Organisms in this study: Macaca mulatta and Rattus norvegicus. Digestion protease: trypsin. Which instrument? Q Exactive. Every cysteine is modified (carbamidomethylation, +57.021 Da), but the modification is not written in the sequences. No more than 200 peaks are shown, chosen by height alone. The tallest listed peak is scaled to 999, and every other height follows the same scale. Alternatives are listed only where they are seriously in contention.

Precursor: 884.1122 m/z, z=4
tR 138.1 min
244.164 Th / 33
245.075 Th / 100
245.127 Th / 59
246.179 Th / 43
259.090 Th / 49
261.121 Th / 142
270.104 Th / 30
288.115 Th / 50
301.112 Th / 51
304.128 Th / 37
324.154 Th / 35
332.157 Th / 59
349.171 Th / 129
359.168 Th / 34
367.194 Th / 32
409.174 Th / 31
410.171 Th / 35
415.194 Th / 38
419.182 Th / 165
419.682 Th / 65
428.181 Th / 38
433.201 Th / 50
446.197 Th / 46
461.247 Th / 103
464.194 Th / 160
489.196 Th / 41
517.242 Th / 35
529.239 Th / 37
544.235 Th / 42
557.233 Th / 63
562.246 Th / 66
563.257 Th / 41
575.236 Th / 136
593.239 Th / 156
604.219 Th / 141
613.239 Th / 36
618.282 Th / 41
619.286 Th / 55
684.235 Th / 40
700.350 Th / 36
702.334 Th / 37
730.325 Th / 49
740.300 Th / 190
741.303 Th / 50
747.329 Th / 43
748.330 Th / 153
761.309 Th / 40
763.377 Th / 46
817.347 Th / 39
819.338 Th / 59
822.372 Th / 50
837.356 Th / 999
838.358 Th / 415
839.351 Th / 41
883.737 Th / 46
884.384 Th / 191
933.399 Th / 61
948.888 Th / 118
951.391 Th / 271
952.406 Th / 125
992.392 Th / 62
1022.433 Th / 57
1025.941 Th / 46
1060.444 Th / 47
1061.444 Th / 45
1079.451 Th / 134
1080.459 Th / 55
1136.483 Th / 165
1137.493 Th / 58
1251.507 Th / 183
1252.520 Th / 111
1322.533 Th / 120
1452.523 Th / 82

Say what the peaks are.
* 349.171 = y3
* 464.194 = y4
* 593.239 = y5
* 740.300 = y6
* 837.356 = y7
* 419.182 = y7(2+)
* 951.391 = y8
* 1022.433 = y9
* 1079.451 = y10
* 1136.483 = y11
* 1251.507 = y12
* 1322.533 = y13
* 948.888 = y19(2+)
* 446.197 = b4
* 517.242 = b5
* 618.282 = b6
* 747.329 = b7
* 933.399 = b8
* 575.236 = y5-H2O
* 288.115 = y5-H2O(2+)
* 819.338 = y7-H2O
* 410.171 = y7-H2O(2+)
* 761.309 = y15-NH3(2+)
* 428.181 = b4-H2O
* 245.075 = DE internal
* 245.127 = PF internal
* 261.121 = PY internal
* 301.112 = AN(+0.98)GG internal
* 332.157 = PYA internal
* 359.168 = NPF internal
* 433.201 = PYAT internal
* 489.196 = PFED internal
* 562.246 = PYATE internal
* 604.219 = PFEDD internal
* 419.682 = y7(2+) 13C
* 741.303 = y6 13C
* 838.358 = y7 13C
* 1080.459 = y10 13C
* 1137.493 = y11 13C
* 1252.520 = y12 13C

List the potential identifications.
GQPYATEWSDDESGNPFGGSEAN(+0.98)GGANPFEDDSK (confident, 98%)

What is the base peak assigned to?
The identity of the m/z 837.356 peak is y7: the last 7 residues (PFEDDSK), charge 1+.

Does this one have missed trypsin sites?
Count: 0.